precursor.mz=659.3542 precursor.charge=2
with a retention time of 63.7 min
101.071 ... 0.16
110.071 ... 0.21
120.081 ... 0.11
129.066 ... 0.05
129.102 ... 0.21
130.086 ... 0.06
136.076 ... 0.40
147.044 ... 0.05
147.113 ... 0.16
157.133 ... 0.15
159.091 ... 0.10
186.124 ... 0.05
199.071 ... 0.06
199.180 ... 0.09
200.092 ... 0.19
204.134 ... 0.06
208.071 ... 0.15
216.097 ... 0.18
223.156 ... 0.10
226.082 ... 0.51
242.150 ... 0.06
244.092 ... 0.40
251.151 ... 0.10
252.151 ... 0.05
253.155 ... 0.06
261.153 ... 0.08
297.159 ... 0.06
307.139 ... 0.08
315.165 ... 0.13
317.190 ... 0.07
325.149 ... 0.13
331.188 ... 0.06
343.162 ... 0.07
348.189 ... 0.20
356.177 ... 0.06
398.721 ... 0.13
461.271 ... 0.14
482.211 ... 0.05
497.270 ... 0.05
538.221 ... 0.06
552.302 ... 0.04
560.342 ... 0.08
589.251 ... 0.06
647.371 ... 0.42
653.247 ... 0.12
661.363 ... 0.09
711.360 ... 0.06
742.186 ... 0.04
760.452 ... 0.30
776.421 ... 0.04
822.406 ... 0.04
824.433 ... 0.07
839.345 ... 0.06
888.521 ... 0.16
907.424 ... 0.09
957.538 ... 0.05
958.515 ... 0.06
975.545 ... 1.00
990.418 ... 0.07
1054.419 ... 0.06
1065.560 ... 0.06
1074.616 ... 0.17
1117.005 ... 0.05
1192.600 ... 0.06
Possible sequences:
1) [Acetyl]-NSVSQISVLSGGK 99%
Mods: acetylation on the N-terminus
Molecular formula: C55H96N16O21
Precursor mass error: +0.2 ppm
Explained intensity: 58%
Protein match: Actin-related protein 2/3 complex subunit 1B (ARPC1B, O15143)
Protein positions: 327-339
Precursor neutral mass: 1316.694 Da
Residues the ladder does not order: N1-S2
Ion assignments: 101.07 = immonium Q; 129.07 = a1; 129.10 = y1-18; 130.09 = y1-17; 147.11 = y1; 186.12 = y2-18; 204.13 = y2; 216.10 = a2; 226.08 = b2-18; 242.15 = int QI; 244.09 = b2; 261.15 = y3; 315.17 = a3; 325.15 = b3-18; 343.16 = b3; 348.19 = y4; 461.27 = y5; 560.34 = y6; 647.37 = y7; 760.45 = y8; 888.52 = y9; 957.54 = y10-18; 958.52 = y10-17; 975.55 = y10; 1074.62 = y11

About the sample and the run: This sample is of Homo sapiens origin. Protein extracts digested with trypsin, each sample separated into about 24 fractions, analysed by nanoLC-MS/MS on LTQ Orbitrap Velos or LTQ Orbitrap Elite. The digesting enzyme was trypsin. Fragmentation was done with HCD.